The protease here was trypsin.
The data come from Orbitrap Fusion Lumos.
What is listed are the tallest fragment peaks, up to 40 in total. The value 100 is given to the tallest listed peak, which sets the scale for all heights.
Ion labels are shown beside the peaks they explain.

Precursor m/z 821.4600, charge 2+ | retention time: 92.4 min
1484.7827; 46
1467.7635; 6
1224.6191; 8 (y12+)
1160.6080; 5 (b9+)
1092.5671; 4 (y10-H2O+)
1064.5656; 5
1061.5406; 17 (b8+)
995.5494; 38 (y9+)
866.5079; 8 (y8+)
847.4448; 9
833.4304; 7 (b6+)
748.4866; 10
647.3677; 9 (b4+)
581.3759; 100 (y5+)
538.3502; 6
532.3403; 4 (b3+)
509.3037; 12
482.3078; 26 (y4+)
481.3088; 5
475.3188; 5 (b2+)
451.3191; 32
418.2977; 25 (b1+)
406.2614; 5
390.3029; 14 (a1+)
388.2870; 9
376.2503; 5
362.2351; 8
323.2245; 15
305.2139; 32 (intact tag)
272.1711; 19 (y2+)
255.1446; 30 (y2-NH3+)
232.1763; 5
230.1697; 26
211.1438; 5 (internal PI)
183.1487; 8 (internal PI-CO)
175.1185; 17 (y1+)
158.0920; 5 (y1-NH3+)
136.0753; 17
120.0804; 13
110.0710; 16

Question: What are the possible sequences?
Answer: [TMTpro]-IGGN[Deamidated]EGIDVPIPR - 99%